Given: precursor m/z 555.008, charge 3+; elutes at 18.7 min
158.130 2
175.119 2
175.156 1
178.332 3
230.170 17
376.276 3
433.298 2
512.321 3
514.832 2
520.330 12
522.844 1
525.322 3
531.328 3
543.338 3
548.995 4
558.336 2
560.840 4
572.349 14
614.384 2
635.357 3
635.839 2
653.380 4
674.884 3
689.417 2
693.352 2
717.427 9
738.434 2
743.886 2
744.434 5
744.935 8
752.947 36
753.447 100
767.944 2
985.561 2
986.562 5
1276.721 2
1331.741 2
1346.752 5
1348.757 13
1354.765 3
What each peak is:
376.276,y1 +K[+229.1629]
433.298,y2 +G
520.330,y3 +S
635.357,y4 +D
525.322,y6++ +GK[+229.1629]
560.840,y7++ +A
512.321,y9+++ +GK[+229.1629]
531.328,y10+++ +G
614.384,b5
514.832,b7++ +GK[+229.1629]
572.349,b8++ +D
230.170,cleaved tag
What it could be: {"AGGK[+229.1629]AGK[+229.1629]DSGK[+229.1629]": "high"}
Modified residues: a TMT 6/10/11-plex tag on K4, a TMT 6/10/11-plex tag on K7 and a TMT 6/10/11-plex tag on K11
Molecular formula: C63[13C]12H130N17[15N]3O21
Monoisotopic mass: 1662.0033 Da
Explained intensity: 23%
Cleavages seen: 8 of 10
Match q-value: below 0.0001
Neutral mass: 1662.002 Da
Residues the ladder does not order: G3-K4, G6-K7

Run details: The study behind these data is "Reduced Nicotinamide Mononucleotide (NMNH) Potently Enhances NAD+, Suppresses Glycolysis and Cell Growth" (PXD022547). The sample was taken from Homo sapiens. Recorded for this sample: material: cultured cells. Digest: trypsin. Mass spectrometer Orbitrap Fusion Lumos, fragmentation HCD.